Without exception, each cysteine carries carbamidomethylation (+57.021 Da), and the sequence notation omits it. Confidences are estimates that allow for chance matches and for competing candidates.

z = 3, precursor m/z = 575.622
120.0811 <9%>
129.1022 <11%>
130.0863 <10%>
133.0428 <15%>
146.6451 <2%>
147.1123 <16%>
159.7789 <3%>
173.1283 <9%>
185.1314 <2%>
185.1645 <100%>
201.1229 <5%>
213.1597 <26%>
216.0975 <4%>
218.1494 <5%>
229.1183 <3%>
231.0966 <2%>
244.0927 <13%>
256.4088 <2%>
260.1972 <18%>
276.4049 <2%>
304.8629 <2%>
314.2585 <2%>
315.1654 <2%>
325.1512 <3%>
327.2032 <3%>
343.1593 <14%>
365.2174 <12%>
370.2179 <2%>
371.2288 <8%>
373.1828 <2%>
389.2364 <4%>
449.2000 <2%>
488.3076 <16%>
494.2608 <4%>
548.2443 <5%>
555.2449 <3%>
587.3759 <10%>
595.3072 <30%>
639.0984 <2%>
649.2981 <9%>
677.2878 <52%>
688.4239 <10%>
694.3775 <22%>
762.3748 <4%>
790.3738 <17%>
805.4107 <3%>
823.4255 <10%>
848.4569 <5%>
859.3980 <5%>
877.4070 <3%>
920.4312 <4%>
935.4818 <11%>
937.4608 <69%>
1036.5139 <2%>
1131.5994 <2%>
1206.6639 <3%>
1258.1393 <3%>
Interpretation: FRDEELSCTVVELK [confident, 99%]
Theoretical neutral mass: 1723.8451 Da
Cleavages seen: 10 of 13
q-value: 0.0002
Protein match: Alpha-1-antichymotrypsin (SERPINA3, P01011)
Species: Homo sapiens
Termini: one end was not made by the enzyme
Order not shown by the fragments: F1-E4
Peak annotations: y1 (147.1123); y2 (260.1972); y3 (389.2364); y4 (488.3076); y5 (587.3759); y6 (688.4239); y7 (848.4569); y8 (935.4818); b4 (548.2443); b5 (677.2878); b6 (790.3738); b7 (877.4070); y1-H2O (129.1022); y1-NH3 (130.0863); y3-H2O (371.2288); b7-H2O (859.3980); a5 (649.2981); a6 (762.3748); F immonium (120.0811); C(cam) immonium (133.0428)

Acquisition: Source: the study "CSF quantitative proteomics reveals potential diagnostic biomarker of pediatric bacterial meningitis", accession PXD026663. Material from Homo sapiens was analysed. The sample: material: cerebrospinal fluid. Digestion was done with trypsin. Instrument used: Q Exactive. Charge deconvolution was applied to those fragments whose charge was readable.